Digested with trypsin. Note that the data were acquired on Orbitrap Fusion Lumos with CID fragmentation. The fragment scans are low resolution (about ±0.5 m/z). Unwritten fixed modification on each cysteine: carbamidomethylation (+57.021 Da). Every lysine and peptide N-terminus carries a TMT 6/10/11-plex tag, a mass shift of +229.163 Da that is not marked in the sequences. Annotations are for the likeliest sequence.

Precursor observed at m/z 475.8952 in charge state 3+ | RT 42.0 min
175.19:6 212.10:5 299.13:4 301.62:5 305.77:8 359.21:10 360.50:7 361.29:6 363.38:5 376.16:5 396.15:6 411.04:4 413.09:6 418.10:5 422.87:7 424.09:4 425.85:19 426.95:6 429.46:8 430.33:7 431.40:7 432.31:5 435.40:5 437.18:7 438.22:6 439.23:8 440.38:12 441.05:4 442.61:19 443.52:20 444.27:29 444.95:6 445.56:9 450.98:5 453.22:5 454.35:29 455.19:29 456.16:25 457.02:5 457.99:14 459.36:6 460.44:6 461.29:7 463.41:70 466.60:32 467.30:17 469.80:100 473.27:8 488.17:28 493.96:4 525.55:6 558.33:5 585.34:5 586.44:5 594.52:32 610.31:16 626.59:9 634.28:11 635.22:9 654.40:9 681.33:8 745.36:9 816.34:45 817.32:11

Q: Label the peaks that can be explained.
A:
| m/z | ion |
|---|---|
| 175.19 | y1 |
| 305.77 | y5^2 |
| 359.21 | b1 |
| 376.16 | y3 |
| 469.80 | y8^2 |
| 473.27 | y4 |
| 488.17 | b2 |
| 585.34 | b3 |
| 610.31 | y5 |
| 626.59 | b9^2 |
| 681.33 | y6 |
| 745.36 | b4 |
| 816.34 | b5 |
| 817.32 | b5 M+1 |

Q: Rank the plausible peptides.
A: EEPCAHPNSR
How sure: 99%